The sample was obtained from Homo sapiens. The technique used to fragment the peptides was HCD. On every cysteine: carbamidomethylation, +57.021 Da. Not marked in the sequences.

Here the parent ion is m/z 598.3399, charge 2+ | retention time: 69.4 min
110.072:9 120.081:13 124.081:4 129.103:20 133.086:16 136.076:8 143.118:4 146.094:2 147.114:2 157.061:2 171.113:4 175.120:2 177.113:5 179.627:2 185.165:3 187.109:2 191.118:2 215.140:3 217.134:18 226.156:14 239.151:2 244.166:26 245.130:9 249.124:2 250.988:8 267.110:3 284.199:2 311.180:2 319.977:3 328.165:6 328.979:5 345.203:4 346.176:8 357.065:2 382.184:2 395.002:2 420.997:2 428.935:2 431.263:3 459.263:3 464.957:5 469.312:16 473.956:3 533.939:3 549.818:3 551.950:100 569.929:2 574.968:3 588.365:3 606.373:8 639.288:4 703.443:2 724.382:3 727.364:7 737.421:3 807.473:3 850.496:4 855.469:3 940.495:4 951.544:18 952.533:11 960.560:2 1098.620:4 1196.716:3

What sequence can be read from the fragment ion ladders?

The neutral mass calculated from the precursor m/z 598.3399 and charge 2+ is 1194.665 Da.

With water plus a proton (19.018) as the starting point, the y ladder from the C-terminus reads:
y1 147.114: +128.096 = K
y2 244.166: +97.052 = P
y4 469.312: +225.146 = a gap, perhaps K + P
y5 606.373: +137.061 = H
y6 737.421: +131.048 = M
y7 850.496: +113.075 = L/I
y8 951.544: +101.048 = T
y9 1098.620: +147.076 = F
Last y -> MH+ (whole peptide): 97.05 = P

b ladder, starting at 1.007 for a proton, read from the N-terminus:
b2 245.130: +244.123 = a gap, perhaps F + P, or L/I + M
b3 346.176: +101.046 = T
b4 459.263: +113.087 = L/I
b6 727.364: +268.101 = a gap, perhaps H + M

Combined: PFTLMH{225.146}PK. These steps give only the mass of each gap. L stands for leucine or isoleucine, which have the same mass.

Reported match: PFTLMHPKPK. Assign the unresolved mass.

225.146 Da is PK, whose residues add up to 225.148.
Peptide mass: 1194.658 Da (calculated).

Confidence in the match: very high, 99%
Marked peaks:
y1	147.114
y2	244.166
y4	469.312
y5	606.373
y6	737.421
y7	850.496
y8	951.544
y9	1098.620
y9^2	549.818
b2	245.130
b3	346.176
b4	459.263
b6	727.364
y1-H2O	129.103
y2-H2O	226.156
b3-H2O	328.165
a2	217.134
Imm-H	110.072
Imm-F	120.081